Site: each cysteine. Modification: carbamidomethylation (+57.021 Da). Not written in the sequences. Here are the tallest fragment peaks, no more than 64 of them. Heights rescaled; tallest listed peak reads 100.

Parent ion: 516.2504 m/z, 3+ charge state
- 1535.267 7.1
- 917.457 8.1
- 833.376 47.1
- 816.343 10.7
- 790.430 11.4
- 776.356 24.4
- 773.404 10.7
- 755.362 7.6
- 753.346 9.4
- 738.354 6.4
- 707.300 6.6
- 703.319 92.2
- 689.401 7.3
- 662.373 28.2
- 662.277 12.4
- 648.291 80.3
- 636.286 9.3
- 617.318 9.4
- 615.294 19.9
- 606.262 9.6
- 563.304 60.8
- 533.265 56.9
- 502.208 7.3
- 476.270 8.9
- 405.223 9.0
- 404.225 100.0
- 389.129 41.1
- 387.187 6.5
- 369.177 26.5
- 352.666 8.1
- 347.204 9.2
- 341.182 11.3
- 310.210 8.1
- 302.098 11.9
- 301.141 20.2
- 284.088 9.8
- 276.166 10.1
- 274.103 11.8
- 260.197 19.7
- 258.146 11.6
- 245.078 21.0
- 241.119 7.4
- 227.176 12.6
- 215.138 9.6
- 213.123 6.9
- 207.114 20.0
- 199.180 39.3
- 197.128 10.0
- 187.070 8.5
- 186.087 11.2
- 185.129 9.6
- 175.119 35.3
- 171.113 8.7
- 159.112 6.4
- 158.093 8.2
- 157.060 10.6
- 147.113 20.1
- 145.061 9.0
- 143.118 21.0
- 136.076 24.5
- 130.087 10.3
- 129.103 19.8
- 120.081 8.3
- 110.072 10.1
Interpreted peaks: y(1)-NH3 158.093 | y(1) 175.119 | a(2) 199.180 | b(2) 227.176 | int LSG 258.146 | int SGE 274.103 | y(2) 276.166 | int GED-H2O 284.088 | int GED 302.098 | y(3) 347.204 | int LSGE 387.187 | int SGED 389.129 | y(4) 404.225 | y(5) 533.265 | b(6) 615.294 | y(6) 648.291 | y(7) 776.356 | y(8)-NH3 816.343 | y(8) 833.376
Possible identities:
1. LLSGEDVGQDEGATR (secure)
Elemental formula: C62H103N19O27
Monoisotopic mass: 1545.7271 Da
Error: +1.5 ppm
Explained intensity: 45%
Backbone bonds with an ion: 10 of 14
Protein: Spectrin beta chain, erythrocytic (SPTB, P11277)
Species: Homo sapiens

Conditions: In terms of species, the sample is from Homo sapiens. Sample details: material: omental adipose tissue; method: label-free, Q Exactive. Enzymatic digestion was performed using trypsin. Fragmented by HCD.